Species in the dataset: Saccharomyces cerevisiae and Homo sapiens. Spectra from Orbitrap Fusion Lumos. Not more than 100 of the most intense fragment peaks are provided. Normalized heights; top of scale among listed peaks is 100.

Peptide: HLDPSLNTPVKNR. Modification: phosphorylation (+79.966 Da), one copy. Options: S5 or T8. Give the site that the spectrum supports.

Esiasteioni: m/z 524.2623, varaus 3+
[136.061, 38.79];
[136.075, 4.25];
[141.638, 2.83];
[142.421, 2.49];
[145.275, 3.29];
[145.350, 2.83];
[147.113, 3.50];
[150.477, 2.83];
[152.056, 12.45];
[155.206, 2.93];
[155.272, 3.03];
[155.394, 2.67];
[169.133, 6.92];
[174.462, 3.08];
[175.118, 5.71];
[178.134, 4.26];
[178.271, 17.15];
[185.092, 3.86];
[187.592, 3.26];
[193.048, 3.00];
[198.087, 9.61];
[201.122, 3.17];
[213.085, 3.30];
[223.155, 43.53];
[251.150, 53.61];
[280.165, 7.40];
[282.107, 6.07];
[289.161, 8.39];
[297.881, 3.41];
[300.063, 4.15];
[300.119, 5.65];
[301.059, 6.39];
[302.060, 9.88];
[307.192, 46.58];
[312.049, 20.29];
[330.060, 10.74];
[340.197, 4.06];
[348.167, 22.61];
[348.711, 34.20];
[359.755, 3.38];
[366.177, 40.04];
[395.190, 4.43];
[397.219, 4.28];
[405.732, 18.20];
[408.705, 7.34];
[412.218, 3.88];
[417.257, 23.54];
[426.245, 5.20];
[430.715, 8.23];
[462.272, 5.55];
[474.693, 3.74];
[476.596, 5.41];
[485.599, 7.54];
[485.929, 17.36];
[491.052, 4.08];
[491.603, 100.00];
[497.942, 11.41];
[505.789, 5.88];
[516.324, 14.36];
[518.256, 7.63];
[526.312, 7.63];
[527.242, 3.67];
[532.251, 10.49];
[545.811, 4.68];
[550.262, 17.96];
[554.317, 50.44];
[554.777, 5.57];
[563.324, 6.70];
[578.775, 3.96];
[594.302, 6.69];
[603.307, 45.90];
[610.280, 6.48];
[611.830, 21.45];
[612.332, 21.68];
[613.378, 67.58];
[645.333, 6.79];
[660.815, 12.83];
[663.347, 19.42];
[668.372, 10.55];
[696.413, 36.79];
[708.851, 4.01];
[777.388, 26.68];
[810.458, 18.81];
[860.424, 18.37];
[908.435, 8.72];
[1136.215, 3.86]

The signal assigned to b_5 at 550.262, b_6 at 663.347 and b_7 at 777.388 is compatible with T8 and not with S5. The answer is T8, corresponding to HLDPSLNT(+79.97)PVKNR.

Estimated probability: 0.99
Marked peaks: y_1 at 175.118, y_2 at 289.161, y_3 at 417.257, y_4 at 516.324, y_5 at 613.378, y_5++ at 307.192, y_7 at 908.435, y_9++ at 554.777, y_10++ at 603.307, y_11++ at 660.815, b_2 at 251.150, b_3 at 366.177, b_5 at 550.262, b_6 at 663.347, b_7 at 777.388, y_6-H3PO4 at 696.413, y_6-H3PO4++ at 348.711, y_7-H3PO4 at 810.458, y_7-H3PO4++ at 405.732, y_8-H3PO4++ at 462.272, y_9-H3PO4++ at 505.789, y_10-H3PO4++ at 554.317, y_10-H2O++ at 594.302, y_11-H3PO4++ at 611.830, y_12-H3PO4++ at 668.372, y_12-NH3++ at 708.851, b_3-H2O at 348.167, b_5-H2O at 532.251, b_6-H2O at 645.333, b_8-H3PO4 at 860.424, b_8-H3PO4++ at 430.715, a_2 at 223.155, precursor-H3PO4+++ at 491.603, precursor-H2O+++ at 518.256, internal-PS at 185.092, internal-SL at 201.122, internal-DP at 213.085, internal-DPS-H2O at 282.107, internal-DPS at 300.119, internal-PSLN at 412.218, y_11-H3PO4++ isotope at 612.332